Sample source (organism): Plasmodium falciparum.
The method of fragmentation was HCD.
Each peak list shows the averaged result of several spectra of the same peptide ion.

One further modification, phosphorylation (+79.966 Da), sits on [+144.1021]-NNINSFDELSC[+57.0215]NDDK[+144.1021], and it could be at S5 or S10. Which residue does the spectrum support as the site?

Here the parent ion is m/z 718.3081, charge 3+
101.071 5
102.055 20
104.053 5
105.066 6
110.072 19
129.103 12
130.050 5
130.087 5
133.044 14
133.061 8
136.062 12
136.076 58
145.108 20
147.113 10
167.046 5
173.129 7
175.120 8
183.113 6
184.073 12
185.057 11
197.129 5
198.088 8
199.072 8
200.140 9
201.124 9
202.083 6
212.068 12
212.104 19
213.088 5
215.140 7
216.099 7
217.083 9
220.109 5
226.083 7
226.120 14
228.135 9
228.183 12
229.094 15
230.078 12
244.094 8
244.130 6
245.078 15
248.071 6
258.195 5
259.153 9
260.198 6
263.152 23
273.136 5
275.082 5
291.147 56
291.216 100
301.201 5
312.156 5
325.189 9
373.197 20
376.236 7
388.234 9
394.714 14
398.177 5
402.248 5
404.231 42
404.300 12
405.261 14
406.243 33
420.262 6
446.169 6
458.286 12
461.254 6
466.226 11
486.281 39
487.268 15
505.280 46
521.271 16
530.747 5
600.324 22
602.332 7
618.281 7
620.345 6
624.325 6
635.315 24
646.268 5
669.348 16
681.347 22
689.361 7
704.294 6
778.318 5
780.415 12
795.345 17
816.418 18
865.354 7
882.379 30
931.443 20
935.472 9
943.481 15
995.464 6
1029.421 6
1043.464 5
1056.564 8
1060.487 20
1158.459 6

The residue carrying it is S5: [+144.1021]-NNINS[+79.9663]FDELSC[+57.0215]NDDK[+144.1021]. Supporting ion data: y7 at 995.464, b7 at 1029.421 and b8 at 1158.459. Fit: S5, not S10.

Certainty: almost certain, 99%
Interpreted peaks: imm E = 102.055, imm C(cam) = 133.044, intact tag = 145.108, b1 = 259.153, y1 = 291.216, b2 = 373.197, y2-H2O = 388.234, y5²⁺ = 398.177, y2 = 406.243, a3 = 458.286, b3 = 486.281, y3 = 521.271, b4 = 600.324, y4 = 635.315, b5-H3PO4 = 669.348, y5-NH3 = 778.318, y5 = 795.345, b6-H3PO4 = 816.418, y6-NH3 = 865.354, y6 = 882.379, b7-H3PO4 = 931.443, y7 = 995.464, b7 = 1029.421, b8-H3PO4 = 1060.487, b8 = 1158.459